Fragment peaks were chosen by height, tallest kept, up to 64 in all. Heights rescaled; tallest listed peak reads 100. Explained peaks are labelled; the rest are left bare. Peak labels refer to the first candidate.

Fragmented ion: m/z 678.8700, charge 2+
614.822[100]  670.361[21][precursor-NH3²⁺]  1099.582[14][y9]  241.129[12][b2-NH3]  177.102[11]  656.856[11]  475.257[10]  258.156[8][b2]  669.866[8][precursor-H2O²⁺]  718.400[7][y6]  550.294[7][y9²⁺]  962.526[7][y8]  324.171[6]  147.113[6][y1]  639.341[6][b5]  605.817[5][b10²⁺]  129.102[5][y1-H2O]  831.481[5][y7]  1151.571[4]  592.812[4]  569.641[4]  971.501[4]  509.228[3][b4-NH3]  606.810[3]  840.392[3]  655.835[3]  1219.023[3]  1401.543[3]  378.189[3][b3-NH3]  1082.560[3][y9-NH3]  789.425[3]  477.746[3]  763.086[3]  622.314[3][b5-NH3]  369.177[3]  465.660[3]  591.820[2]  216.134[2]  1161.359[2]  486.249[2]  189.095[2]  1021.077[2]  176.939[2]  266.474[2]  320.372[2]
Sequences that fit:
#1 TRHMLPNGFRK, probability 99%
Error: +0.7 ppm
Explained intensity: 38%
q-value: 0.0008
Protein match: 60S ribosomal protein L32 (LOC113505587, A0A7E5WVI9)
Residues: 65-75
Precursor neutral mass: 1355.725 Da

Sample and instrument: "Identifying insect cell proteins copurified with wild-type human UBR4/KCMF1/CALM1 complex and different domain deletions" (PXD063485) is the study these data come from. organism=Trichoplusia ni. Sample conditions: strain: High Five cells; material: purified recombinant human UBR4/KCMF1/CALM1 complex with copurified insect proteins; extract: HisTrap affinity and size-exclusion purification. The digest was prepared with trypsin. Which instrument and fragmentation? Orbitrap Exploris 480 and HCD.